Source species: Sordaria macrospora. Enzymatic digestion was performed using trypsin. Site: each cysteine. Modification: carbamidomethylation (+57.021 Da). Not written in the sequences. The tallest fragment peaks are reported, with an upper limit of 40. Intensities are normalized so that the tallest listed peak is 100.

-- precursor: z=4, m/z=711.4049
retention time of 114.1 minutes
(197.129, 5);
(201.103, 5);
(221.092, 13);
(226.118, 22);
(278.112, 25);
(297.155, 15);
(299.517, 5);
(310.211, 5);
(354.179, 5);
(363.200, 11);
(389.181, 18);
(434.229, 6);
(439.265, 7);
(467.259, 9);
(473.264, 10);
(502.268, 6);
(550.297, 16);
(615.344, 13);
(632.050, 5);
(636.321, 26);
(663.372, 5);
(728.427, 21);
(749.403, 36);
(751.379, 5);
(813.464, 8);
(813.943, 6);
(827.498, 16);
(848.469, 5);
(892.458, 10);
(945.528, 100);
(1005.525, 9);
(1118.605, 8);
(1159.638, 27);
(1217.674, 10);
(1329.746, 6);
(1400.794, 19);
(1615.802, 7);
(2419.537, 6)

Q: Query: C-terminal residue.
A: K = lysine.

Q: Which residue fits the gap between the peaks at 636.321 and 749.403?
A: The peaks are 113.082 apart, matching leucine or isoleucine (L/I) with residue mass 113.084.

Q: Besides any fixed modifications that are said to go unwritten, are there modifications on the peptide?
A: No, nothing to report.

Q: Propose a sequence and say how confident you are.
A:
  GYGIPYQIILVPQAGITLPVLTTGTEK | 99%

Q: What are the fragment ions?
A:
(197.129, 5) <internal-VP>;
(201.103, 5) <none>;
(221.092, 13) <b2+>;
(226.118, 22) <internal-PQ>;
(278.112, 25) <b3+>;
(297.155, 15) <internal-PQA>;
(299.517, 5) <none>;
(310.211, 5) <internal-LVP>;
(354.179, 5) <none>;
(363.200, 11) <none>;
(389.181, 18) <internal-PYQ>;
(434.229, 6) <y4+>;
(439.265, 7) <none>;
(467.259, 9) <internal-PQAGI>;
(473.264, 10) <y9++>;
(502.268, 6) <none>;
(550.297, 16) <none>;
(615.344, 13) <internal-PYQII>;
(632.050, 5) <none>;
(636.321, 26) <y6+>;
(663.372, 5) <none>;
(728.427, 21) <internal-PYQIIL>;
(749.403, 36) <y7+>;
(751.379, 5) <none>;
(813.464, 8) <y16++>;
(813.943, 6) <none>;
(827.498, 16) <none>;
(848.469, 5) <y8+>;
(892.458, 10) <b8+>;
(945.528, 100) <y9+>;
(1005.525, 9) <b9+>;
(1118.605, 8) <b10+>;
(1159.638, 27) <y11+>;
(1217.674, 10) <b11+>;
(1329.746, 6) <y13+>;
(1400.794, 19) <y14+>;
(1615.802, 7) <none>;
(2419.537, 6) <none>

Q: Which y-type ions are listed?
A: y4, y6, y7, y8, y9, y11, y13, y14 and y16.

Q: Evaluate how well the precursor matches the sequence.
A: Compared with the calculated m/z (711.4046), the error amounts to +0.5 ppm.

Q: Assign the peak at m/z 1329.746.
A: m/z 1329.746 is assigned as y13+, that is, the last 13 residues (GITLPVLTTGTEK), charge 1+.